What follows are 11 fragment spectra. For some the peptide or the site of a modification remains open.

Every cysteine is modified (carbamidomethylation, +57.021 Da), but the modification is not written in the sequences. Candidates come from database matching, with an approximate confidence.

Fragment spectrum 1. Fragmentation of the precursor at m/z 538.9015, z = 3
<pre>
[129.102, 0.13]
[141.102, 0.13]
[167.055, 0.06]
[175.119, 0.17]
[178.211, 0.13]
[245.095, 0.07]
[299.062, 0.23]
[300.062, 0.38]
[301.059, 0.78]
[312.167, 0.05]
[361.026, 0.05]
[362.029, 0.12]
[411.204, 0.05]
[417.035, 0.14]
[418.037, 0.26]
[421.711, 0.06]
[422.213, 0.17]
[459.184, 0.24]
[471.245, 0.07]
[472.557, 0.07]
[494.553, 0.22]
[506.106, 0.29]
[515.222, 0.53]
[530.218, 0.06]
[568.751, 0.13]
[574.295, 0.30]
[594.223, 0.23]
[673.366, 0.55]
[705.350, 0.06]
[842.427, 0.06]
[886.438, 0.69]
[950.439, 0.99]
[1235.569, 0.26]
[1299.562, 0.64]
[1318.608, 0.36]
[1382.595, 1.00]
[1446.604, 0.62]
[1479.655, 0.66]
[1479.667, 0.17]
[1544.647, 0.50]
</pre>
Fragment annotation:
y1 175.119
y6^2+ 411.204
y7 950.439
y9^2+ 568.751
y10 1299.562
y11 1446.604
y12^3+ 515.222
y7-CH4SO 886.438
y10-CH4SO 1235.569
y11-CH4SO 1382.595
y12-CH4SO 1479.655
a2 141.102
internal-PM(+15.99)YAD 594.223
Possible identities:
  APM(+15.99)YADERDLM(+15.99)DR (0.99)
Share of listed intensity explained: 52%
Bond coverage: 7 of 12
Source protein: RNA-binding protein 4.1-like isoform X1 (LOC113504925, A0A7E5WR67)

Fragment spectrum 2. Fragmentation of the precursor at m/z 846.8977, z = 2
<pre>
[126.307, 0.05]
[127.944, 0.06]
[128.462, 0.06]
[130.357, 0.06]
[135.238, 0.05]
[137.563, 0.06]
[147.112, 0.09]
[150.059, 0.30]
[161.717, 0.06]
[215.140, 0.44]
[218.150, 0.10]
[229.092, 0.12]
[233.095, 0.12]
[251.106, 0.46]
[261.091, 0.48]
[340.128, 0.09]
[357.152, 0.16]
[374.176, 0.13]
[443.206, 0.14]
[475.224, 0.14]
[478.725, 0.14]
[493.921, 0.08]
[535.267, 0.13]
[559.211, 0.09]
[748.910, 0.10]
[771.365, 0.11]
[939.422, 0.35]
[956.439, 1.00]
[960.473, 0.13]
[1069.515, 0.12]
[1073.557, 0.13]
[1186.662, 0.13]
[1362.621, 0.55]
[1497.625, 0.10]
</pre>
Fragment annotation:
y1 150.059
y2 251.106
b2 229.092
b3 357.152
b5 559.211
b7 771.365
b9 956.439
b10 1069.515
y2-H2O 233.095
y4-H2O 475.224
b3-NH3 340.128
b9-NH3 939.422
internal-LT 215.140
internal-ME 261.091
internal-IME 374.176
Possible identities:
  NNQSDIVNAIMELTM (0.99)
Share of listed intensity explained: 65%
Bond coverage: 8 of 14

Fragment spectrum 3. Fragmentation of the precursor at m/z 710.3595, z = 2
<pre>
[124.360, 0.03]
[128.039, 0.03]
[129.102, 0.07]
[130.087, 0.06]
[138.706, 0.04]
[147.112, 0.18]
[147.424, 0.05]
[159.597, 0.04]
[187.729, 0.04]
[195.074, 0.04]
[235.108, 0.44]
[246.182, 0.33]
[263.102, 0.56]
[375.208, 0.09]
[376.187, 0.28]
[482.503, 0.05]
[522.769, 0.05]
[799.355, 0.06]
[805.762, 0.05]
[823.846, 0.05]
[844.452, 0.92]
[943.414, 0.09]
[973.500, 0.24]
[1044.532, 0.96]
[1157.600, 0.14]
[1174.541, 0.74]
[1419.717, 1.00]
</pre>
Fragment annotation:
y1 147.112
y2 246.182
y7 844.452
y8 973.500
y9 1044.532
y9^2+ 522.769
b2 263.102
b3 376.187
b10 1174.541
y1-H2O 129.102
y1-NH3 130.087
a2 235.108
parent 1419.717
Possible identities:
  DFIAEPTREDVK (0.99)
Share of listed intensity explained: 88%
Bond coverage: 6 of 11
Source protein: Neutral ceramidase (LOC113497718, A0A7E5VXZ3)

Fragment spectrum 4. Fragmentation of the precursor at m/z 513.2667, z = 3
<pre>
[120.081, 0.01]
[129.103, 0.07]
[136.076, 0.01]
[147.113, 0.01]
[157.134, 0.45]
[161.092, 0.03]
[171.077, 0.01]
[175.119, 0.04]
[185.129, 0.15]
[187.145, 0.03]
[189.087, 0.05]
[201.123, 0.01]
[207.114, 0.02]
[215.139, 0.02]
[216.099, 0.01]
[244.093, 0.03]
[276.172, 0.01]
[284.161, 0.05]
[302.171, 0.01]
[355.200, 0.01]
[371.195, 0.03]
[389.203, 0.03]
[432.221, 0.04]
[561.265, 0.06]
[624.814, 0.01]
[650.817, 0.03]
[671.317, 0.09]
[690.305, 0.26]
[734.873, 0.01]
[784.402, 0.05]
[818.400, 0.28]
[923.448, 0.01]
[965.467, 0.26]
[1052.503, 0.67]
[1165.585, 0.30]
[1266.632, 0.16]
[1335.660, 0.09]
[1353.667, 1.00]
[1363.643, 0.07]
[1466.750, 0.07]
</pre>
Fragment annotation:
y1 175.119
y3 432.221
y4 561.265
y5 690.305
y6 818.400
y7 965.467
y8 1052.503
y9 1165.585
y10 1266.632
y11 1353.667
y12 1466.750
b2 185.129
y10-H2O^2+ 624.814
y11-H2O 1335.660
b4-H2O 355.200
a2 157.134
internal-ST-CO 161.092
internal-ST-H2O 171.077
internal-TI-CO 187.145
internal-ST 189.087
internal-LS 201.123
internal-TI 215.139
internal-FK 276.172
internal-LST-H2O 284.161
internal-LST 302.171
internal-STIS 389.203
Imm-F 120.081
Possible identities:
  ALSTISFKEEQER (0.99)
Share of listed intensity explained: 90%
Bond coverage: 11 of 12
Source protein: rRNA biogenesis protein RRP5 (LOC113504910, A0A7E5WR43)

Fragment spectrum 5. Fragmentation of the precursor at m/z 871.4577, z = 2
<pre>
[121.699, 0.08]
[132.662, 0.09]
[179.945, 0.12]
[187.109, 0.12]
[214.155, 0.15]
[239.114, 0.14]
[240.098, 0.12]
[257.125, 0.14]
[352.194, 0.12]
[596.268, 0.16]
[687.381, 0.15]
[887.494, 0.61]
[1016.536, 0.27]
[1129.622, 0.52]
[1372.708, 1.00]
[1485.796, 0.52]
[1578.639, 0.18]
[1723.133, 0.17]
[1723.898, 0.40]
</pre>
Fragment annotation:
y6 687.381
y8 887.494
y9 1016.536
y10 1129.622
y12 1372.708
y13 1485.796
b2 257.125
b2-H2O 239.114
b2-NH3 240.098
b3-H2O 352.194
b5-NH3 596.268
Possible identities:
  QQINELESIINEGVR (0.90)
Share of listed intensity explained: 74%
Bond coverage: 6 of 14
Source protein: Vinculin (LOC113497872, A0A7E5VYM8)

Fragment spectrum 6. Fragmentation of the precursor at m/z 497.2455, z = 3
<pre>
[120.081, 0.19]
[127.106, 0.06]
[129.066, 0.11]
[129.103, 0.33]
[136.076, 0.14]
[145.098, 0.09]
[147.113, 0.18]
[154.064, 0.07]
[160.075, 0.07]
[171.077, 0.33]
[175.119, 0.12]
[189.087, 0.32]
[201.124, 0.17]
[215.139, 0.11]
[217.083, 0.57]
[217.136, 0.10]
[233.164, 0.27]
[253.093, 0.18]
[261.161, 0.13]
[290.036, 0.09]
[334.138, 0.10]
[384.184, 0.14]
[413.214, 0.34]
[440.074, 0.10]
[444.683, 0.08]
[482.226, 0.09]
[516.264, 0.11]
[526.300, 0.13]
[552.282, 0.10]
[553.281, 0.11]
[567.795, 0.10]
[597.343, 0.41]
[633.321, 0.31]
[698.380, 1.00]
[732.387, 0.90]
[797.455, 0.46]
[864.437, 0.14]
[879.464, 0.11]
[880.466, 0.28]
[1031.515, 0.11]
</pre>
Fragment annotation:
y1 147.113
y3 413.214
y4 526.300
y5 597.343
y6 698.380
y7 797.455
y9 1031.515
y9^2+ 516.264
b2 217.083
y1-H2O 129.103
a2 189.087
internal-VT 201.124
Possible identities:
  TDLESM(+15.99)VTALHEK (0.99)
Share of listed intensity explained: 47%
Bond coverage: 8 of 12
Source protein: Caspase Dronc (LOC113504482, A0A2H4WW93)

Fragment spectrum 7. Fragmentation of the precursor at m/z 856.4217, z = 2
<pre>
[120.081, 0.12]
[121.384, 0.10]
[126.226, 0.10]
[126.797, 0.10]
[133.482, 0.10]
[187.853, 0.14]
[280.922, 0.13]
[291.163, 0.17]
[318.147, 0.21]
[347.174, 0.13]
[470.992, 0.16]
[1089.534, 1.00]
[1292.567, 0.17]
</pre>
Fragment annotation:
y9 1089.534
b3 347.174
Imm-F 120.081
Possible identities:
  FAQYLPMVMEPVMR (0.60)

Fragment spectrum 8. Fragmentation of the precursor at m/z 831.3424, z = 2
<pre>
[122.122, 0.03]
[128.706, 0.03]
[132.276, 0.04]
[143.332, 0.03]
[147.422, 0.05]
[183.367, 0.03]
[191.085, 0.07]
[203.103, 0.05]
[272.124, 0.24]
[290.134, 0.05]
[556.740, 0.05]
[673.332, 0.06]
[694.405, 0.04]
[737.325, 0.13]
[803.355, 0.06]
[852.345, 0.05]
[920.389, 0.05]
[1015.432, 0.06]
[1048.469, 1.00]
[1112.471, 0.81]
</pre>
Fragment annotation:
y6 737.325
y7 852.345
y8 1015.432
y9 1112.471
y9^2+ 556.740
b2 203.103
b3 290.134
y6-CH4SO 673.332
y9-CH4SO 1048.469
b3-H2O 272.124
Possible identities:
  TTSMEPYDSEQM(+15.99)AR (0.90)
Share of listed intensity explained: 85%
Bond coverage: 6 of 13

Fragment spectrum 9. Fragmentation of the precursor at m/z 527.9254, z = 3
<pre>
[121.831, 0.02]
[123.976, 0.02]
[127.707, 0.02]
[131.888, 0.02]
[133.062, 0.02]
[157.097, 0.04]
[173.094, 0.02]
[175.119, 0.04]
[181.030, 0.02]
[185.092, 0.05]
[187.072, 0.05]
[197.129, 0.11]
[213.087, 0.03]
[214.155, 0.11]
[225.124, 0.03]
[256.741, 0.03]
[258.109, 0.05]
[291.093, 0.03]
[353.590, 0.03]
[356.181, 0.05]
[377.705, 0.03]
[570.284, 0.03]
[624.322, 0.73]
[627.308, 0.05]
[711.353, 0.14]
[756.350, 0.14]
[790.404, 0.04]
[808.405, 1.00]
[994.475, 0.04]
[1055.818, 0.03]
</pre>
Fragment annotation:
y1 175.119
y5 624.322
y6 711.353
y6^2+ 356.181
y7 808.405
y9 994.475
y12^2+ 627.308
y7-H2O 790.404
b2-NH3 225.124
b6-H2O 570.284
b8-H2O 756.350
a2 214.155
internal-PS-CO 157.097
internal-TA 173.094
internal-PS 185.092
internal-GE 187.072
internal-AGE 258.109
Possible identities:
  QLSSTAGEPSPSQHR (0.90)
Share of listed intensity explained: 87%
Bond coverage: 6 of 14
Source protein: Protein mahjong isoform X1 (LOC113492348, A0A7E5VBG2)

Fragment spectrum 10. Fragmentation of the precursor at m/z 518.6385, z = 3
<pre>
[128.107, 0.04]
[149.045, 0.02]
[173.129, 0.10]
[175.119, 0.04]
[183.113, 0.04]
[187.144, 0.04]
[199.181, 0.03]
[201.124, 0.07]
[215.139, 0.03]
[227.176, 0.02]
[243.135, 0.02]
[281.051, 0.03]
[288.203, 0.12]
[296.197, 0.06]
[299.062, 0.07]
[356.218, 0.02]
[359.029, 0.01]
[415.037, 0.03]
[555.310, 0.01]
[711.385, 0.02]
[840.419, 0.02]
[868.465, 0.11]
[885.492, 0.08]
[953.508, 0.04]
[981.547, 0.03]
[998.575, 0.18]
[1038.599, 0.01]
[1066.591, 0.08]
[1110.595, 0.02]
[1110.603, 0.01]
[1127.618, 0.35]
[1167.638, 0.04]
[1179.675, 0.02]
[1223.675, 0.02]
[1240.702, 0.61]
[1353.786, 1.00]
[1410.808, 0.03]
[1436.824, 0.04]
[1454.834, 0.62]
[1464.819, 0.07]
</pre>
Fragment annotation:
y1 175.119
y2 288.203
y7 885.492
y8 998.575
y9 1127.618
y10 1240.702
y11 1353.786
y12 1454.834
b2 201.124
y7-NH3 868.465
y8-NH3 981.547
y9-NH3 1110.595
y9-H2O^2+ 555.310
y10-NH3 1223.675
y12-H2O 1436.824
b2-H2O 183.113
b3-H2O 296.197
a2 173.129
internal-TL-CO 187.144
internal-LL-CO 199.181
internal-TL 215.139
internal-LL 227.176
internal-LE 243.135
internal-LLE 356.218
Possible identities:
  VTLLELPNRTEIR (0.99)
Share of listed intensity explained: 87%
Bond coverage: 8 of 12

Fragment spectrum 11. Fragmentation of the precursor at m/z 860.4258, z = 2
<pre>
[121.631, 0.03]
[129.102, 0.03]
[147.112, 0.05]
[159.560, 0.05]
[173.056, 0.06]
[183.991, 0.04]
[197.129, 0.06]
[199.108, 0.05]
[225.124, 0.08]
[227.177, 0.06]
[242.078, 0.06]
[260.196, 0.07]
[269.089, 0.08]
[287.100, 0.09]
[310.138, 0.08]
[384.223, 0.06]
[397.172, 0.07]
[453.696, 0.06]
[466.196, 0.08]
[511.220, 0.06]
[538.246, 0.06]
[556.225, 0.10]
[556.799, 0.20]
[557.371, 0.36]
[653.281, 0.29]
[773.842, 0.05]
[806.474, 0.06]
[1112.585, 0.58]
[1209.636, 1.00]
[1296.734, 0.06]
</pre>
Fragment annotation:
y1 147.112
y2 260.196
y5 557.371
y10 1112.585
y10^2+ 556.799
y11 1209.636
b2 225.124
b4 397.172
b5 511.220
y1-H2O 129.102
a2 197.129
internal-GD 173.056
internal-PT 199.108
internal-GDN 287.100
internal-PPD 310.138
internal-PDLDD 556.225
internal-PPDLDD 653.281
Possible identities:
  (-17.03)-QLGDNPPDLDDPTVLK (0.90)
Share of listed intensity explained: 81%
Bond coverage: 7 of 15

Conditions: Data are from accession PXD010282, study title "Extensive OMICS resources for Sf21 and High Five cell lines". The study's record names Spodoptera frugiperda and Trichoplusia ni. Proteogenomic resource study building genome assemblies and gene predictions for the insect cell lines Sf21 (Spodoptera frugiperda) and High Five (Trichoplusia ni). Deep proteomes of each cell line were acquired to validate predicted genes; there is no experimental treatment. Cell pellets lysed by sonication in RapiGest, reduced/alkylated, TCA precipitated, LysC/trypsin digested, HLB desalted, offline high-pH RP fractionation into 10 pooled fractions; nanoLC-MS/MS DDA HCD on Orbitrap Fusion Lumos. The peptides come from proteins digested with trypsin. Fragment peaks have been charge-reduced to 1+ wherever their charge could be determined.